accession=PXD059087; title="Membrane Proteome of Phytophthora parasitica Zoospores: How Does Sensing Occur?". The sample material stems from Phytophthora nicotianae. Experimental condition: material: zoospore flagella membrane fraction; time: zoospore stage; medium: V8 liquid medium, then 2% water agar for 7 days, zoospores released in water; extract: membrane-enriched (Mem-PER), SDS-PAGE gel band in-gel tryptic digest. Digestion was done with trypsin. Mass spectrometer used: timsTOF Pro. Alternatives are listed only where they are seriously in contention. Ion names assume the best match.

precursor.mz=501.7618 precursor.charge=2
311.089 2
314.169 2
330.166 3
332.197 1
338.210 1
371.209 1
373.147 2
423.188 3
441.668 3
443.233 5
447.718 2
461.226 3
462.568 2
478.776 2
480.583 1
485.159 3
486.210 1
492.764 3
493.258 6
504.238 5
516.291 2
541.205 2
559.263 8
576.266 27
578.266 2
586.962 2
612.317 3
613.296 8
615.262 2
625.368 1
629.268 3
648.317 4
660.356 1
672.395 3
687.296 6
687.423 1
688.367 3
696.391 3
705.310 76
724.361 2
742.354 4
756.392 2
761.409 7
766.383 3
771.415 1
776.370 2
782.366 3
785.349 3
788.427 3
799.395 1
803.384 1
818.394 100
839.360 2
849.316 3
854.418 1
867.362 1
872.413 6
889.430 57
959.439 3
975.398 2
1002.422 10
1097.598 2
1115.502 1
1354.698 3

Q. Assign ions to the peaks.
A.
332.197,y3
443.233,y4-18
576.266,y5
687.296,y6-18
705.310,y6
782.366,b7-17
799.395,b7
818.394,y7
872.413,y8-17
889.430,y8

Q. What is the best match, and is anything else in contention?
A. LALEDEQGK
Est. probability: 99%

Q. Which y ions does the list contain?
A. y3, y5, y6, y7 and y8.

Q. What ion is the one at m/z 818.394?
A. m/z 818.394 is y7: the last 7 residues (LEDEQGK), charge 1+.